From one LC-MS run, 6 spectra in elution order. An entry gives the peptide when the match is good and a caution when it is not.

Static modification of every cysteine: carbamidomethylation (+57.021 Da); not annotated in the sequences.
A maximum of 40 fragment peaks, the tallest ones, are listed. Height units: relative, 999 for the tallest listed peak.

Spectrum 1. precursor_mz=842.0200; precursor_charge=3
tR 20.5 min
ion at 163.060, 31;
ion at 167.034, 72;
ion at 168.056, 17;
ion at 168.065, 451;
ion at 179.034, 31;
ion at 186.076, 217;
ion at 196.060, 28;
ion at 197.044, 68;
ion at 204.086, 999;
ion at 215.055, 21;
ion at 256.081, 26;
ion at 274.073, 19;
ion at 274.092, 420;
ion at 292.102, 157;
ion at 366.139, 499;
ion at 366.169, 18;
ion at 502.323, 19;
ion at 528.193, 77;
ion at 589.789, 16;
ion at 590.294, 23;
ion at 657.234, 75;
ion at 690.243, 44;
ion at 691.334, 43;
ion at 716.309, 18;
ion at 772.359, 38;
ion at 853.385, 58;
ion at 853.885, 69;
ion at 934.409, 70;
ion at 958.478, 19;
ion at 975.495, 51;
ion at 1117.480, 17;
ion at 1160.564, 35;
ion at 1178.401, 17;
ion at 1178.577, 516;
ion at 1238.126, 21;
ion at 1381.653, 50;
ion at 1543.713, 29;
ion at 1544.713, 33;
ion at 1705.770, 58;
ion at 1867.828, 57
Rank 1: EN[Glycan:HexNAc3Hex4NeuAc1]ETEIIK
Match confidence: high, 90%
Next best: n/a
Chemical formula: C100H166N14O60; Observed mass: 2523.038 Da; Order not shown by the fragments: E1-T4, E5-I6, I7-K8
Peak annotations:
- y4, 502.323
- b6, 716.309
- HexNAc-2H2O oxonium, 168.065
- HexNAc-H2O oxonium, 186.076
- HexNAc oxonium, 204.086
- NeuAc-H2O oxonium, 274.092
- NeuAc oxonium, 292.102
- HexHexNAc oxonium, 366.139
- Hex2HexNAc oxonium, 528.193
- Y1^2, 589.789
- HexHexNAcNeuAc oxonium, 657.234
- Y2^2, 691.334
- Y3^2, 772.359
- Y4^2, 853.385
- Y5^2, 934.409
- Y0, 975.495
- Y1, 1178.577
- Y2, 1381.653
- Y3, 1543.713
- Y4, 1705.770
- Y5, 1867.828
- Y1^2 iso1, 590.294
- Y4^2 iso1, 853.885
- Y3 iso1, 1544.713

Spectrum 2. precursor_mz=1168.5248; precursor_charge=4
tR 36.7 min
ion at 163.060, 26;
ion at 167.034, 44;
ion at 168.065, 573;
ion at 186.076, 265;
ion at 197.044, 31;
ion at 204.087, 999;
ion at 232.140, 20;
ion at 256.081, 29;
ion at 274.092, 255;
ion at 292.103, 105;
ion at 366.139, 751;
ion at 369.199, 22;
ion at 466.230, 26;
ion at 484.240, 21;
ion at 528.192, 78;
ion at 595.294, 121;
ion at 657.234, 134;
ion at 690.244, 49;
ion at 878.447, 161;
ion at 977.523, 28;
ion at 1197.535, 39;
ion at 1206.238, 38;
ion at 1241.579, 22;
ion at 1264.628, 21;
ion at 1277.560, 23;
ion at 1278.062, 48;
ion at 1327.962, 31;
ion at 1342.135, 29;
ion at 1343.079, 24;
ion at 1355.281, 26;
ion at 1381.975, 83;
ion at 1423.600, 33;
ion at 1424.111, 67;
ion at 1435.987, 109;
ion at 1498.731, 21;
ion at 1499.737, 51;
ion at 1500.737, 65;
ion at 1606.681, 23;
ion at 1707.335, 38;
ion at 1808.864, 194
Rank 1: SLGNVNFTVSAEALESQELCGTEVPSVPEHGR plus an N-glycan near 1257 Da; its composition is open
Match confidence: high, 90%
Next best: n/a
Observed mass: 4670.070 Da
Peak annotations:
- y2 +GR, 232.140
- y3 +H, 369.199
- y5 +PE, 595.294
- y8 +PSV, 878.447
- y9 +V, 977.523
- y12 +GTE, 1264.628
- y23^2, 1241.579
- HexNAc-2H2O oxonium, 168.065
- HexNAc-H2O oxonium, 186.076
- HexNAc oxonium, 204.087
- HexHexNAc oxonium, 366.139
- Hex2HexNAc oxonium, 528.192
- Y1^3, 1206.238
- Y3^3, 1327.962
- Y4^3, 1381.975
- Y5^3, 1435.987
- Y1^2, 1808.864

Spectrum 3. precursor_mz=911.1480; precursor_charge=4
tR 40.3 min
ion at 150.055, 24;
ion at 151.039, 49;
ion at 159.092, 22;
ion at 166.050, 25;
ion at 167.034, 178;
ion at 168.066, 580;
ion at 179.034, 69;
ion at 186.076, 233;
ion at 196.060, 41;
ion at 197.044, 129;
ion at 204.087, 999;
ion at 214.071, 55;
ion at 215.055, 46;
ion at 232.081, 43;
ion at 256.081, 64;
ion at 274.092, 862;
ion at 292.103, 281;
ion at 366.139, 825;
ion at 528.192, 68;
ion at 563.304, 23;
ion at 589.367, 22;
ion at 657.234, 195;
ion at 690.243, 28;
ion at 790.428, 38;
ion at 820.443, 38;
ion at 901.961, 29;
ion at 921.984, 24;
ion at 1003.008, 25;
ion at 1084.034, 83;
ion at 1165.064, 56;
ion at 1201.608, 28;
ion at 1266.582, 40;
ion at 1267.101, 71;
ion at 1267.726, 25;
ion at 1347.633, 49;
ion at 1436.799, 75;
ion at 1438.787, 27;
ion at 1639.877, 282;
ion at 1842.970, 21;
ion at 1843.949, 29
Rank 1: none found
Observed mass: 3640.563 Da

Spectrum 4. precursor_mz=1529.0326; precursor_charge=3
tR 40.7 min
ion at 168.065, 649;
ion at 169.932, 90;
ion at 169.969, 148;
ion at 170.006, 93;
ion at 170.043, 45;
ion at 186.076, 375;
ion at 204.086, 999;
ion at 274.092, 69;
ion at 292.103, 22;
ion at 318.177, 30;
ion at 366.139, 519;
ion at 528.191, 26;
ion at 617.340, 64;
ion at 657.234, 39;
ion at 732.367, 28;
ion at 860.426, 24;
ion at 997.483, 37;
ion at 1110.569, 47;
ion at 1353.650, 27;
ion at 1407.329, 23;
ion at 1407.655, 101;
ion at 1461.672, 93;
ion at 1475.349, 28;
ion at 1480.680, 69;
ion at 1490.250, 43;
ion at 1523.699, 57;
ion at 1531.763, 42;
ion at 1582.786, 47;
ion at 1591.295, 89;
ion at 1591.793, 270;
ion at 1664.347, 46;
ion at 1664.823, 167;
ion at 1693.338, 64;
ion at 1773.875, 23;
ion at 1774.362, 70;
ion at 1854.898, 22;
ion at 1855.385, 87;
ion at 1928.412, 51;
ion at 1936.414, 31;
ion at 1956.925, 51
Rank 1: EEQYN[Glycan:HexNAc4Hex4Fuc1]STYRVVSVLTVLHQDWLNGK
Match confidence: high, 90%
Next best: n/a
Chemical formula: C195H306N40O86; Observed mass: 4584.076 Da; Order not shown by the fragments: E1-V16, W21-L22, N23-K25
Peak annotations:
- y3 +NGK, 318.177
- y5 +WL, 617.340
- y6 +D, 732.367
- y7 +Q, 860.426
- y8 +H, 997.483
- y9 +L, 1110.569
- HexNAc-2H2O oxonium, 168.065
- HexNAc-H2O oxonium, 186.076
- HexNAc oxonium, 204.086
- HexHexNAc oxonium, 366.139
- Hex2HexNAc oxonium, 528.191
- Y1^2, 1591.295
- Y4^2, 1854.898
- Y1^2 iso1, 1591.793
- Y4^2 iso1, 1855.385

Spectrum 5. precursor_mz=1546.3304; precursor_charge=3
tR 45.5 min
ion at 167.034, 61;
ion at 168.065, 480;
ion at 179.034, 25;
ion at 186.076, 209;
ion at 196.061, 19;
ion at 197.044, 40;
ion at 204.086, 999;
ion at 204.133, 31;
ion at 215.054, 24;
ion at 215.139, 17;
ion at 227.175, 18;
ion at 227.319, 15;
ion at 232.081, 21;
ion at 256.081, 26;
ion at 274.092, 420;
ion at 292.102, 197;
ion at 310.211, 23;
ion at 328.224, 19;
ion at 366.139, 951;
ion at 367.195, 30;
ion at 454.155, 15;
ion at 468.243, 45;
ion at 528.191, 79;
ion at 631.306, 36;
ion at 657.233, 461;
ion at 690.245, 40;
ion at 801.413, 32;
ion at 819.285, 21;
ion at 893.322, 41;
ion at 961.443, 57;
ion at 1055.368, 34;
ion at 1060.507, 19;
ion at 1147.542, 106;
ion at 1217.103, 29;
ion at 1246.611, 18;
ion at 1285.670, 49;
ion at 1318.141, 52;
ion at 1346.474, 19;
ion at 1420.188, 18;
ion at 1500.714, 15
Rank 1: none found
Observed mass: 4635.969 Da

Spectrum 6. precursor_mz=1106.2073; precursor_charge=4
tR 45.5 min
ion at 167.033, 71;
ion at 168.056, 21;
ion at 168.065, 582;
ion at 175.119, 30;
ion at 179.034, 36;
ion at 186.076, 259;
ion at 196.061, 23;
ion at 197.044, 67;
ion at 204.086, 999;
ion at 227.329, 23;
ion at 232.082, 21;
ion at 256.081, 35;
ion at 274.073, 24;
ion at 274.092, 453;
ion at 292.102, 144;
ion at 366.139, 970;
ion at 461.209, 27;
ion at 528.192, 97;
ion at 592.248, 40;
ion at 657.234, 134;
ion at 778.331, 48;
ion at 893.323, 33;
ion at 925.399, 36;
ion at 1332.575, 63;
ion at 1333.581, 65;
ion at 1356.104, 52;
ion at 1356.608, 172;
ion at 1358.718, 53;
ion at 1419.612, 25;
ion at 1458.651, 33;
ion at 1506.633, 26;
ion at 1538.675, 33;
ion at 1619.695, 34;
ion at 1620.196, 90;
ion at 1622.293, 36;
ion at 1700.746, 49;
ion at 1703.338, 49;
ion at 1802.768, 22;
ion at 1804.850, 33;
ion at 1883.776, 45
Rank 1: QLEEFLN[Glycan:HexNAc4Hex5NeuAc1]QSSPFYFWMNGDR
Match confidence: high, 90%
Next best: n/a
Chemical formula: C188H277N33O87S; Observed mass: 4420.800 Da; Order not shown by the fragments: Q1-Q8, P11-Y13, N17-D19
Peak annotations:
- y1 +R, 175.119
- y4 +NGD, 461.209
- y5 +M, 592.248
- y6 +W, 778.331
- y7 +F, 925.399
- y10 +PFY, 1332.575
- y11 +S, 1419.612
- y12 +S, 1506.633
- HexNAc-2H2O oxonium, 168.065
- HexNAc-H2O oxonium, 186.076
- HexNAc oxonium, 204.086
- NeuAc-H2O oxonium, 274.092
- NeuAc oxonium, 292.102
- HexHexNAc oxonium, 366.139
- Hex2HexNAc oxonium, 528.192
- HexHexNAcNeuAc oxonium, 657.234
- Y1^2, 1356.104
- Y3^2, 1538.675
- Y4^2, 1619.695
- y10 iso1, 1333.581
- Y4^2 iso1, 1620.196

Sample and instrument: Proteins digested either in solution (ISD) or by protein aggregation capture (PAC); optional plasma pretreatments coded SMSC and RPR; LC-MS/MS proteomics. Experimental condition: material: plasma. Digested with trypsin. Fragmentation was carried out by HCD.